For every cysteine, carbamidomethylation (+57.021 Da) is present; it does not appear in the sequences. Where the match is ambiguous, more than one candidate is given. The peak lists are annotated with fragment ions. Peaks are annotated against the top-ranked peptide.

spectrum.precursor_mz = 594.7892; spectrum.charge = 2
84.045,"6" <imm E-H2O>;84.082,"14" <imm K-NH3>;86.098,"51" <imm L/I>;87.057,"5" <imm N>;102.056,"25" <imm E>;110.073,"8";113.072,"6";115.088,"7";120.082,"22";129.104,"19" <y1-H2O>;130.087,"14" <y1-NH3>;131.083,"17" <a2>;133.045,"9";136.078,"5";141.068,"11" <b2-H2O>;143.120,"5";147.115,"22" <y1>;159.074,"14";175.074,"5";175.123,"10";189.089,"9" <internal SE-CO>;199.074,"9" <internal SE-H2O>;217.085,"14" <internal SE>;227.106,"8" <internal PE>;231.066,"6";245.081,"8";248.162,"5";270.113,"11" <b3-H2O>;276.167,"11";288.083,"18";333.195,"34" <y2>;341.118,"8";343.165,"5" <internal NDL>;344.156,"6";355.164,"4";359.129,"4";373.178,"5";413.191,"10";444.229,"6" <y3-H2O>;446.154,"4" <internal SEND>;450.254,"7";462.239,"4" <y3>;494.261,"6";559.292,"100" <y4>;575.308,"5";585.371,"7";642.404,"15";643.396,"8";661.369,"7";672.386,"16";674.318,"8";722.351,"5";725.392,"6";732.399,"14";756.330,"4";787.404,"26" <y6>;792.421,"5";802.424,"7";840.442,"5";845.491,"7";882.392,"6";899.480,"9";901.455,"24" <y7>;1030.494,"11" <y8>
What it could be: {"ASENDLPEWK": 0.99}
Chemical formula: C52H77N13O19 | Monoisotopic mass: 1187.5459 Da | Explained intensity: 58% | Backbone bonds with an ion: 7 of 9 | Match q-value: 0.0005 | Source protein: Ran-specific GTPase-activating protein (RANBP1, P43487) | Residues: 59-68 | Organism: Homo sapiens | Observed mass: 1187.564 Da | Specificity: one end was not made by the enzyme | Order taken from the database: A1-S2, D5-L6

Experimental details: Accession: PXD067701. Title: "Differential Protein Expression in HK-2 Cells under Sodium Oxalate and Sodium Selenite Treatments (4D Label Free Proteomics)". Organism of origin: Homo sapiens. Experimental condition: strain: HK-2; material: cells. Proteins were subjected to digestion with trypsin. Instrument used: Q Exactive. Fragmentation used: HCD.